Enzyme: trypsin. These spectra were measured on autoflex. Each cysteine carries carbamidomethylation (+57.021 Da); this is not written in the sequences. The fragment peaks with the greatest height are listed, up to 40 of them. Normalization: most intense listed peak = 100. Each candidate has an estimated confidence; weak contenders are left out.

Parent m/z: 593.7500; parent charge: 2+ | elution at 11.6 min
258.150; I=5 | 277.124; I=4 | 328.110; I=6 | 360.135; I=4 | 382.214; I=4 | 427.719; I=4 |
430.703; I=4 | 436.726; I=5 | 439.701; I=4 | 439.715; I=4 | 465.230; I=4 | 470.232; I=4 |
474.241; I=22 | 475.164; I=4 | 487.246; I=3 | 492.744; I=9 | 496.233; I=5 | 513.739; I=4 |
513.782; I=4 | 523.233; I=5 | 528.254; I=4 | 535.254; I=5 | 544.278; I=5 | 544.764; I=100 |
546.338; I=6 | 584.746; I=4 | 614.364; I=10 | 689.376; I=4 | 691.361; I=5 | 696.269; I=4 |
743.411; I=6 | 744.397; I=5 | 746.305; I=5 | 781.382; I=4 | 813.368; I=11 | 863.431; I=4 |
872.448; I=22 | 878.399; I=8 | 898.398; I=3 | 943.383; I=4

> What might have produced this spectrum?
DTEELRS(ph)EK
Certainty: secure, 99%

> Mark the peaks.
258.150 is y2-18, 328.110 is b3-18, 436.726 is y7-98^2+, 475.164 is b4, 487.246 is y8-98^2+, 544.764 is prec-98^2+, 584.746 is prec-18^2+, 614.364 is y5-98, 743.411 is y6-98, 813.368 is b7-98, 872.448 is y7-98